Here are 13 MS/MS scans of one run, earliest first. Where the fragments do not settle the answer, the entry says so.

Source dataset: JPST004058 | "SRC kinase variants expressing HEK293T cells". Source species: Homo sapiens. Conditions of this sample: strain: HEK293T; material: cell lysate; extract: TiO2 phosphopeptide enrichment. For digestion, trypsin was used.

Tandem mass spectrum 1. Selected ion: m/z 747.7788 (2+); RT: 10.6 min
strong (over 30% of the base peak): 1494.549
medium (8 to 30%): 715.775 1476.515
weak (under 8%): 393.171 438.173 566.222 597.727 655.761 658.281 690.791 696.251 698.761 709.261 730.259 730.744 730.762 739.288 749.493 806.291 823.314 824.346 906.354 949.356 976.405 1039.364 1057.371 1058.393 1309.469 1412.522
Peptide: NADHSM[Oxidation]NYQY[Phospho]R
Assignment confidence: favoured, 75%
Lower-ranked matches: NADHSM[Oxidation]NY[Phospho]QYR [outside chance, 15%]
Fragment annotation under the best match:
mz,ion
438.173,b4
597.727,y8^2+
709.261,y4
715.775,precursor-CH4SO^2+
806.291,y5-NH3
823.314,y5
906.354,y6-CH4SO
949.356,b8
1039.364,y7-H2O
1057.371,y7
1309.469,y9
1494.549,precursor

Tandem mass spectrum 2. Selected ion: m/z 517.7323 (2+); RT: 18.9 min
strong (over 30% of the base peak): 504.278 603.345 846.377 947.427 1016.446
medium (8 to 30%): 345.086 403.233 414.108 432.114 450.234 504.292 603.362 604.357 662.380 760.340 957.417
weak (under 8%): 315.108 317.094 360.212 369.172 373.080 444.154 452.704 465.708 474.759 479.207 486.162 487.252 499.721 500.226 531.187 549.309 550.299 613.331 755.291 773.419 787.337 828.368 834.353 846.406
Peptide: STY[Phospho]VTEVR
Assignment confidence: secure, 99%
Error: +1.8 ppm
Share of listed intensity explained: 65%
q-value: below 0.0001
Fragment annotation:
mz,ion
345.086,internal TY[Phospho]
403.233,y3
414.108,b3-H2O
432.114,b3
444.154,internal TY[Phospho]V
465.708,y7-NH3^2+
487.252,y4-NH3
504.278,y4
531.187,b4
603.345,y5
828.368,y6-H2O
846.377,y6
947.427,y7

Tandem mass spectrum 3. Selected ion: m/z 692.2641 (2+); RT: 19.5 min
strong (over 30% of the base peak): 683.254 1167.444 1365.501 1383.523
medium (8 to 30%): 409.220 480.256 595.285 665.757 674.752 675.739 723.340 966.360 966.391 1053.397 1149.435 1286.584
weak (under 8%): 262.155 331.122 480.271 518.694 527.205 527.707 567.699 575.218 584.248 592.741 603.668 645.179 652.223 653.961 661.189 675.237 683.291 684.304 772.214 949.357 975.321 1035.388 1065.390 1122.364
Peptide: SENSY[Phospho]QDAFSR
Assignment confidence: secure, 99%
Error: -0.2 ppm
Share of listed intensity explained: 69%
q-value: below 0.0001
Fragment annotation:
mz,ion
262.155,y2
331.122,b3
409.220,y3
480.256,y4
518.694,y8-NH3^2+
527.205,y8^2+
575.218,y9-H2O^2+
595.285,y5
661.189,b5
683.254,precursor-H2O^2+
723.340,y6
772.214,b6-NH3
949.357,y7-NH3
966.360,y7
975.321,b8
1035.388,y8-H2O
1053.397,y8
1122.364,b9
1149.435,y9-H2O
1167.444,y9
1383.523,precursor

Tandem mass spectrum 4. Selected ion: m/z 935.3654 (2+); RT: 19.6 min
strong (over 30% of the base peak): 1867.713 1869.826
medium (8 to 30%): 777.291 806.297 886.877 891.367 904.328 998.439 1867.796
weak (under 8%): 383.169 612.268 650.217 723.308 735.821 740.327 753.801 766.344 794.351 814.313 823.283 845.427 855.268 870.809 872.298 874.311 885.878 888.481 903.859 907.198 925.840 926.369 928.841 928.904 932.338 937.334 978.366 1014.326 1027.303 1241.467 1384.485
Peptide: GNAGQSNY[Phospho]GFANSAM[Oxidation]ER
Assignment confidence: probable, 90%
Error: +0.7 ppm
Share of listed intensity explained: 16%
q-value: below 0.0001
Fragment annotation:
mz,ion
723.308,y6
777.291,y13-NH3^2+
794.351,y7
814.313,y14^2+
855.268,b8-NH3
872.298,b8
926.369,precursor-H2O^2+
998.439,y9
1241.467,y10

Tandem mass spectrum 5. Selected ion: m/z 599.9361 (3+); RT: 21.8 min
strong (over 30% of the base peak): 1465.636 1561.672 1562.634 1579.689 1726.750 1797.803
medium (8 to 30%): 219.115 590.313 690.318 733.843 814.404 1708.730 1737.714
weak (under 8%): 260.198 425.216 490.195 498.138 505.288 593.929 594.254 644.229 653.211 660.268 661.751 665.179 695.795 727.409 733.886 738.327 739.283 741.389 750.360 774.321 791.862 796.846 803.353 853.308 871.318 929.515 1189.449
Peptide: AFNSY[Phospho]AHLSHSQDIK
Assignment confidence: probable, 85%
Lower-ranked matches: AFNS[Phospho]YAHLSHSQDIK [outside chance, 10%]
Error: -1.0 ppm
Share of listed intensity explained: 71%
Fragment annotation under the best match:
mz,ion
219.115,b2
260.198,y2
425.216,internal LSHS
590.313,y5
593.929,precursor-H2O^3+
594.254,precursor-NH3^3+
814.404,y7
853.308,b7-H2O
871.318,b7
1465.636,y12
1561.672,y13-H2O
1562.634,y13-NH3
1579.689,y13
1708.730,y14-H2O
1726.750,y14
1797.803,precursor

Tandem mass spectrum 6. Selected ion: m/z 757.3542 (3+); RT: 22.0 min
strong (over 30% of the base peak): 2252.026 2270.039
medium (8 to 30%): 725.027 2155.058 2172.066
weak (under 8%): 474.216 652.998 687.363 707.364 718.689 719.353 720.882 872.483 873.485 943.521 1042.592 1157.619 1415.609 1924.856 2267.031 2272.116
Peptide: ESKEEETS[Phospho]IDVAGKPNEVTK
Assignment confidence: probable, 85%
Error: +2.0 ppm
Share of listed intensity explained: 54%
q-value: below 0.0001
Fragment annotation:
mz,ion
474.216,b4
687.363,y6
719.353,y13^2+
720.882,y14-H3PO4^2+
872.483,y8
873.485,y8 isotope
943.521,y9
1042.592,y10
1157.619,y11
2270.039,precursor

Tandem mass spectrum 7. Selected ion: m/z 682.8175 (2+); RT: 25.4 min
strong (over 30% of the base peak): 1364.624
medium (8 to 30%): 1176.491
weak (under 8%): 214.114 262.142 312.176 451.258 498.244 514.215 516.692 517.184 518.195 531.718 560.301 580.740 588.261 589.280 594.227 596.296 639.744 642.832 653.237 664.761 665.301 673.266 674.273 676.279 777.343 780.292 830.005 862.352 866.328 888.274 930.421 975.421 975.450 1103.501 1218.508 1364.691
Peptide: RLYY[Phospho]EGLQDK
Assignment confidence: uncertain, 55%
Lower-ranked matches: RLY[Phospho]YEGLQDK [outside chance, 35%]
Fragment annotation under the best match:
mz,ion
262.142,y2
560.301,y5
676.279,b4
862.352,b6
975.421,b7
1103.501,b8
1218.508,b9
1364.624,precursor

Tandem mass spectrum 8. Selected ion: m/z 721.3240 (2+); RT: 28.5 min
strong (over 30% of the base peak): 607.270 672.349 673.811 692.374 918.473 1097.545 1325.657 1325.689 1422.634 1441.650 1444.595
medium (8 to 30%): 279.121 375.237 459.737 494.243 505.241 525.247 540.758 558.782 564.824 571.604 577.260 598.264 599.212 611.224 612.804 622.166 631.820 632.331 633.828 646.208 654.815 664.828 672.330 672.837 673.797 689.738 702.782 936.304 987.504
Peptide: EVQS[Phospho]PEGM[Oxidation]ISLR
Assignment confidence: probable, 90%
Error: +1.0 ppm
Share of listed intensity explained: 34%
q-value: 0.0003
Fragment annotation:
mz,ion
375.237,y3
459.737,y8^2+
494.243,y9-H3PO4^2+
598.264,y10-H2O^2+
607.270,y10^2+
672.330,precursor-H3PO4^2+
672.837,precursor-H3PO4^2+ isotope
692.374,y6
918.473,y8
987.504,y9-H3PO4
1441.650,precursor

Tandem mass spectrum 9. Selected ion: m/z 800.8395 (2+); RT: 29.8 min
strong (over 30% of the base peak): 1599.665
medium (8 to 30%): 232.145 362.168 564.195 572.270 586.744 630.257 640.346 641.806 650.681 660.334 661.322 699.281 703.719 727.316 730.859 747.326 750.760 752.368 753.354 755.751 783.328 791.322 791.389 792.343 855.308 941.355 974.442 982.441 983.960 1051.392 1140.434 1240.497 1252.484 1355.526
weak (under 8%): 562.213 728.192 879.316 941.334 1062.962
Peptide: FVDVAQSTY[Phospho]DYGR
Assignment confidence: uncertain, 50%
Lower-ranked matches: FVDVAQSTYDY[Phospho]GR [outside chance, 30%]
Fragment annotation under the best match:
mz,ion
362.168,b3
562.213,y9-NH3^2+
660.334,b6
727.316,y12^2+
941.334,y7
1051.392,y8-H2O
1140.434,y9

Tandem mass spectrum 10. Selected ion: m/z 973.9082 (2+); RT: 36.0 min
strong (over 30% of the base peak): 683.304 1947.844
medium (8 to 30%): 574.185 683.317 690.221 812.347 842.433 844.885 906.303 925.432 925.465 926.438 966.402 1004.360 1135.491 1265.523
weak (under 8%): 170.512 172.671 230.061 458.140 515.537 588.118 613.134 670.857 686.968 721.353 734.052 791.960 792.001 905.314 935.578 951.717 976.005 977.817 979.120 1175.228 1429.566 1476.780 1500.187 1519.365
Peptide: SGDVY[Phospho]SFSVLEPHGC[Carbamidomethyl]GR
Assignment confidence: uncertain, 50%
Lower-ranked matches: SGDVYS[Phospho]FSVLEPHGC[Carbamidomethyl]GR [outside chance, 5%]
Fragment annotation under the best match:
mz,ion
683.304,y6
812.347,y7
905.314,b8-H2O
925.432,y8
1004.360,b9-H2O
1135.491,b10

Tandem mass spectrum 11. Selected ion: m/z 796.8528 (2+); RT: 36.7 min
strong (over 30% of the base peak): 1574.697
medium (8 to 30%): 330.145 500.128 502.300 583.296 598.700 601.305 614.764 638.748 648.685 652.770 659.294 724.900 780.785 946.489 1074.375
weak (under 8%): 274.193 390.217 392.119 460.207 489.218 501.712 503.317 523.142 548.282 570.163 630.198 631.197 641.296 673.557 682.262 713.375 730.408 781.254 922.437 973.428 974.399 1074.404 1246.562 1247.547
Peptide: QFAGY[Phospho]SEEVLDVR
Assignment confidence: probable, 90%
Error: -0.6 ppm
Share of listed intensity explained: 29%
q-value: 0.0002
Fragment annotation:
mz,ion
274.193,y2
330.145,b3-NH3
502.300,y4
614.764,y10-H2O^2+
630.198,b5-NH3
659.294,y11^2+
713.375,y6-NH3
730.408,y6
946.489,y8
1074.375,b9-NH3
1246.562,y10

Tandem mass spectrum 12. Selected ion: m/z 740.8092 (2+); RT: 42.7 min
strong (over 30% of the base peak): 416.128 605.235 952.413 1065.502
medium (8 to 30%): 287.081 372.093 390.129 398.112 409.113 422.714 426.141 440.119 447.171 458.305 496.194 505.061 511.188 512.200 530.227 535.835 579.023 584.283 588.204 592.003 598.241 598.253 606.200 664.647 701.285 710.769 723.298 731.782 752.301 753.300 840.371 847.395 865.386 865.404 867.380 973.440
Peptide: Y[Phospho]ATLSLFNTY[Phospho]K
Assignment confidence: probable, 95%
Error: -3.4 ppm
Share of listed intensity explained: 45%
Fragment annotation:
mz,ion
287.081,a2
398.112,b3-H2O
416.128,b3
511.188,b4-H2O
588.204,y4-NH3
605.235,y4
606.200,internal FNTY[Phospho]
752.301,y5
865.386,y6
952.413,y7
1065.502,y8

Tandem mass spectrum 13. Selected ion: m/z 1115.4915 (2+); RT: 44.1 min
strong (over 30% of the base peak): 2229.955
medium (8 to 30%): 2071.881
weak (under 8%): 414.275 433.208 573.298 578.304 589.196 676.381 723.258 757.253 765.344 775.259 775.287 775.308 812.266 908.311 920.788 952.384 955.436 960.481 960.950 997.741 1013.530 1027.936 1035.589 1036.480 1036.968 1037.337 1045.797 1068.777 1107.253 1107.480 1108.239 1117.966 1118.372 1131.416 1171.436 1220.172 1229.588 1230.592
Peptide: SAPY[Phospho]EFPEESPIEQLEER
Assignment confidence: probable, 90%
Error: +7.6 ppm
Share of listed intensity explained: 69%
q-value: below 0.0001
Fragment annotation:
mz,ion
433.208,y3
757.253,b6-H2O
775.259,b6
1013.530,y8
1027.936,y16-NH3^2+
1229.588,y10
2071.881,y16
2229.955,precursor